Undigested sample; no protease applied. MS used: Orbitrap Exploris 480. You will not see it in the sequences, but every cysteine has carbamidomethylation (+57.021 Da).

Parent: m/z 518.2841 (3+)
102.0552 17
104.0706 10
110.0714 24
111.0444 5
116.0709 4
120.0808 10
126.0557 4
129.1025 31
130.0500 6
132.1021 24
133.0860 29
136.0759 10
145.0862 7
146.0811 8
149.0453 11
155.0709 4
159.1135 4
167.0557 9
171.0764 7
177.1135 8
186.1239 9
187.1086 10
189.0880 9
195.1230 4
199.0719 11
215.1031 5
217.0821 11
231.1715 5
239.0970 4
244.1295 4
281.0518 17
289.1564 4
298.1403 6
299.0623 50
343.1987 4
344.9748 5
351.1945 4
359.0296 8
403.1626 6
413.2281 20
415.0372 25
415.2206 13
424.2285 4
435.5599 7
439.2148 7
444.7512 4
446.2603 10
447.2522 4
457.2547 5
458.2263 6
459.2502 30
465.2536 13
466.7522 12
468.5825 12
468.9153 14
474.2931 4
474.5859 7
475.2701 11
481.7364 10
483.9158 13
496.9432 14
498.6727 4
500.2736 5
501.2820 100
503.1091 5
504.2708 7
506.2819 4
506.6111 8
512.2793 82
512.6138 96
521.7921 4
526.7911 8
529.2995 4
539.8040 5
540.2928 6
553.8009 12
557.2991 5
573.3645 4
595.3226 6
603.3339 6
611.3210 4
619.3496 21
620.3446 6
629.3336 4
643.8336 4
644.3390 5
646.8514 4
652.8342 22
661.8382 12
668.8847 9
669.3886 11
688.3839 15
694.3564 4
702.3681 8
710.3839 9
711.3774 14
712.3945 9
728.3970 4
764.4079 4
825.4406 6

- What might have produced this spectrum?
  ESVGKGAVHDVKDVL, 99%

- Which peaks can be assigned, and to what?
  132.1021 y1, 231.1715 y2, 474.2931 y4, 573.3645 y5, 688.3839 y6, 825.4406 y7, 413.2281 y7(2+), 526.7911 y10(2+), 619.3496 y12(2+), 668.8847 y13(2+), 446.2603 y13(3+), 712.3945 y14(2+), 475.2701 y14(3+), 217.0821 b2, 629.3336 b7, 728.3970 b8, 661.8382 b13(2+), 711.3774 b14(2+), 199.0719 b2-18, 298.1403 b3-18, 611.3210 b7-18, 710.3839 b8-18, 424.2285 b9-18(2+), 481.7364 b10-18(2+), 595.3226 b12-18(2+), 652.8342 b13-18(2+), 702.3681 b14-18(2+), 102.0552 a1, 189.0880 a2, 512.2793 parent-18(3+), 512.6138 parent-17(3+), 244.1295 SVG internal, 343.1987 DVK internal, 458.2263 DVKD internal, 110.0714 imm(H), 669.3886 y13(2+) iso1